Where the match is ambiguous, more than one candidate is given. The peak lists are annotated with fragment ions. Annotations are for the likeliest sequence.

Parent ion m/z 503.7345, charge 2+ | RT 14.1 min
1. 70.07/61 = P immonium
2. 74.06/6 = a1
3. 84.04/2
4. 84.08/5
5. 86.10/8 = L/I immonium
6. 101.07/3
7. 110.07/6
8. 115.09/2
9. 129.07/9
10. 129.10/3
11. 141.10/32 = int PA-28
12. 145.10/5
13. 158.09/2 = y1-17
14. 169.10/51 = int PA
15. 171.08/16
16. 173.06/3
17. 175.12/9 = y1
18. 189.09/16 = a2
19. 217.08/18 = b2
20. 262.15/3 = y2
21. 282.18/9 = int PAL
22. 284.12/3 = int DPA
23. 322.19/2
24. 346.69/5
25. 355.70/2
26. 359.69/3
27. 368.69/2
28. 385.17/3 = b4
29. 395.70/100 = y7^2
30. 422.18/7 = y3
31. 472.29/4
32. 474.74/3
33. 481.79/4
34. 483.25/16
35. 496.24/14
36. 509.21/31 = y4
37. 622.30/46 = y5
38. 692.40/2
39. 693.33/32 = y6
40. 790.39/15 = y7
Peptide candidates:
1. TDPALSC[+57.0215]SR - 0.99
Share of listed intensity explained: 80%
Bonds covered: 7 of 8
Measured neutral mass: 1005.454 Da
Order not shown by the fragments: T1-D2

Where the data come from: Taxonomy: Homo sapiens. Proteins were subjected to digestion with trypsin. The experiment used HCD for fragmentation.